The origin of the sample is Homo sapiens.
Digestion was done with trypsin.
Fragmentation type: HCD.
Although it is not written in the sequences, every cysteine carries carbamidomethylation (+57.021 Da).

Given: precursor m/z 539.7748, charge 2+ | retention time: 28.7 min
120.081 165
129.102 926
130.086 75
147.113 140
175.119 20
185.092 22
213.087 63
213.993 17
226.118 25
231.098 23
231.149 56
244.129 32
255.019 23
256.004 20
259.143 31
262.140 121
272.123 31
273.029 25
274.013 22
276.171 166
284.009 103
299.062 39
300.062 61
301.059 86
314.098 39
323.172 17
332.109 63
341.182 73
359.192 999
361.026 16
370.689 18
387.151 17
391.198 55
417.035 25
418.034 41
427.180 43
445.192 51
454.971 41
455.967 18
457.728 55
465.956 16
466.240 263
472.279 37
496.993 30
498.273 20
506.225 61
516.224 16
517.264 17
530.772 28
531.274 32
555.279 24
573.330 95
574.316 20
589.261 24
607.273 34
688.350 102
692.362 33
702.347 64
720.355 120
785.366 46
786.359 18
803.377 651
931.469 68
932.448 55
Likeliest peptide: FKDN(deam)TIPDK
Assignment confidence: very high
Formula: C48H75N11O17
Calculated monoisotopic mass: 1077.5342 Da
Precursor mass error: +0.7 ppm
Intensity explained: 83%
Bonds covered: 8 of 8
Source protein: M-phase inducer phosphatase 3 (CDC25C, P30307)
Protein positions: 232-240
Protein's organism: Homo sapiens
Measured neutral mass: 1077.535 Da
Peak assignments: {"y1": 147.113, "y2": 262.140, "y3": 359.192, "y4": 472.279, "y5": 573.330, "y6": 688.350, "y7": 803.377, "y8": 931.469, "y8^2": 466.240, "b2": 276.171, "b3": 391.198, "b4": 506.225, "b5": 607.273, "b6": 720.355, "y1-18": 129.102, "y1-17": 130.086, "y2-18": 244.129, "y3-18": 341.182, "y7-18": 785.366, "y8-17^2": 457.728, "b2-17": 259.143, "b5-18": 589.261, "b6-18": 702.347, "a6": 692.362, "precursor-18^2": 530.772, "int PD-28": 185.092, "int PD": 213.087, "int DN(deam)T-18": 314.098, "int DN(deam)T": 332.109, "int DN(deam)TI": 445.192, "Imm-F": 120.081, "precursor-18^2 M+1": 531.274}